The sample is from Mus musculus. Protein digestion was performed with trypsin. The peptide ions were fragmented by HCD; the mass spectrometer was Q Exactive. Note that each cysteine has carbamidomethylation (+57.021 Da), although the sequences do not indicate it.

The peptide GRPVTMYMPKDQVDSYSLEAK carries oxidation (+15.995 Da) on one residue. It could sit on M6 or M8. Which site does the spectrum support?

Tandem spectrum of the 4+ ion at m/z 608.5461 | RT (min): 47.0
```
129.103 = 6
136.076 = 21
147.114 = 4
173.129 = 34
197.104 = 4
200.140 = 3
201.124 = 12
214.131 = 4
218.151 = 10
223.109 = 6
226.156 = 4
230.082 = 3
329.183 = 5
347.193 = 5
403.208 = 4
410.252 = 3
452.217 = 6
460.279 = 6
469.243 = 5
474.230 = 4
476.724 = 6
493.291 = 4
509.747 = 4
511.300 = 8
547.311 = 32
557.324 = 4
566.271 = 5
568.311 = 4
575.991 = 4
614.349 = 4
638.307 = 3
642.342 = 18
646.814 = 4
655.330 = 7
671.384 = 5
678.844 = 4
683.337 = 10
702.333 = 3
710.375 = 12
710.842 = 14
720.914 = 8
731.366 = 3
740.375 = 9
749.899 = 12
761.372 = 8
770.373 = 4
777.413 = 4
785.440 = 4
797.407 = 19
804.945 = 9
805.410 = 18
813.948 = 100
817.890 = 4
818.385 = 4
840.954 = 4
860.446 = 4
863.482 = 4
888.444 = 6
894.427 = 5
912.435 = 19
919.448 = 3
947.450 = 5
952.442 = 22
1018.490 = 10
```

The site is M8: GRPVTMYM(+15.99)PKDQVDSYSLEAK. Take b7++ at 403.208, b6+ at 642.342 and b7+ at 805.410: this evidence fits M8 and not M6.

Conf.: 99%
Marked peaks:
y1+ 147.114
y2+ 218.151
y3+ 347.193
y4+ 460.279
y5+ 547.311
y6+ 710.375
y7+ 797.407
y8+ 912.435
y13++ 740.375
b2+ 214.131
b4+ 410.252
b5+ 511.300
b6+ 642.342
b7+ 805.410
b7++ 403.208
b8+ 952.442
b8++ 476.724
b11++ 646.814
b12++ 710.842
b12+++ 474.230
b14++ 817.890
y1-H2O+ 129.103
y2-H2O+ 200.140
y2-NH3+ 201.124
y3-H2O+ 329.183
y8-H2O+ 894.427
y12-NH3++ 683.337
y13-H2O++ 731.366
b2-NH3+ 197.104
b5-H2O+ 493.291
b8-CH4SO+ 888.444
b12-NH3++ 702.333
a6+ 614.349
a7+ 777.413
int(PK) 226.156
int(PKDQ) 469.243
int(PKDQV) 568.311
immonium Y 136.076
b14++ isotope 818.385